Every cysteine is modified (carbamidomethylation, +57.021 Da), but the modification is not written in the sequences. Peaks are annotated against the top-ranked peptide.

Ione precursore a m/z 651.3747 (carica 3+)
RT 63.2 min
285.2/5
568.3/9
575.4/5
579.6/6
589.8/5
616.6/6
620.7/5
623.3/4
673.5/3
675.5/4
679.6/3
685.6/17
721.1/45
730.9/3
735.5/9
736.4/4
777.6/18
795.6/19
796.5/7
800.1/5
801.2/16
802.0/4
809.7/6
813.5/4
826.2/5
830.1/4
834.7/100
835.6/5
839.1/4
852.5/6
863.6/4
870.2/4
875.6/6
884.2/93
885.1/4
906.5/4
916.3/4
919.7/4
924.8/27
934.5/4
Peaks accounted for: y6 673.5; y10 2+ 579.6; y12 2+ 685.6; y13 2+ 721.1; y14 2+ 777.6; y15 2+ 834.7; y16 2+ 884.2; y17 2+ 919.7; b3 285.2; b8 795.6; b8 M+1 796.5
Sequence: NAVNLAVLKLNEQGLLDK, 99%
Mods: none | Theoretical neutral mass: 1951.1102 Da | Mass error: -4.1 ppm | Backbone bonds with an ion: 8 of 17 | Observed mass: 1951.102 Da

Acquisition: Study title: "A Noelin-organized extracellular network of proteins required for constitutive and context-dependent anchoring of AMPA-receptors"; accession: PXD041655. The study's record names Mus musculus and Rattus norvegicus. Conditions of this sample: method: Orbitrap Elite, nanoLC-MS/MS, CID top-10, positive; genotype: wild type; treatment: affinity purification with anti-GluA1-4 antibody mix. The enzyme used for digestion was trypsin. Fragmentation used: CID. The fragment scans are low resolution (about ±0.5 m/z).